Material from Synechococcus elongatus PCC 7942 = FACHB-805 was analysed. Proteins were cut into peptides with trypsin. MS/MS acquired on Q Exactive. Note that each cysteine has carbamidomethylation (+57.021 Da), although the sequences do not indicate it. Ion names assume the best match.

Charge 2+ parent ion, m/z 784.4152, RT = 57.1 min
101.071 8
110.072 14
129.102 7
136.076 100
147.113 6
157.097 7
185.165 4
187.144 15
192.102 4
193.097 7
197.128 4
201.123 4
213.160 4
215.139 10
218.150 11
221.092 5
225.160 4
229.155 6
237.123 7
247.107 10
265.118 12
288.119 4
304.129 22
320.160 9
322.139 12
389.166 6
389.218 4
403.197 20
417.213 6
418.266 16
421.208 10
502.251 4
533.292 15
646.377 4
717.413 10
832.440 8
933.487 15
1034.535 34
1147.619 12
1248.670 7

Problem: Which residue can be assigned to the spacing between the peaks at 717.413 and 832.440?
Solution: Here the gap is 115.027, a match for aspartate (D) with its residue mass of 115.027.

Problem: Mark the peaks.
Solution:
147.11,y1 +K
218.15,y2 +A
418.27,y4 +SL
533.29,y5 +D
646.38,y6 +I
717.41,y7 +A
832.44,y8 +D
933.49,y9 +T
1034.54,y10 +T
1147.62,y11 +I
1248.67,y12 +T
157.10,b2 +VG
320.16,b3 +Y
421.21,b4 +T
201.12,y2-NH3
403.20,b4-H2O
129.10,a2
187.14,internal TI-CO
193.10,internal GY-CO
197.13,internal TI-H2O
215.14,internal TI
221.09,internal GY
237.12,internal YT-CO
247.11,internal YT-H2O
265.12,internal YT
288.12,internal TDA
304.13,internal GYT-H2O
322.14,internal GYT
389.17,internal TTDA
136.08,Imm-Y

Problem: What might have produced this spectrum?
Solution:
#1 VGYTITTDAIDSLAK (99%)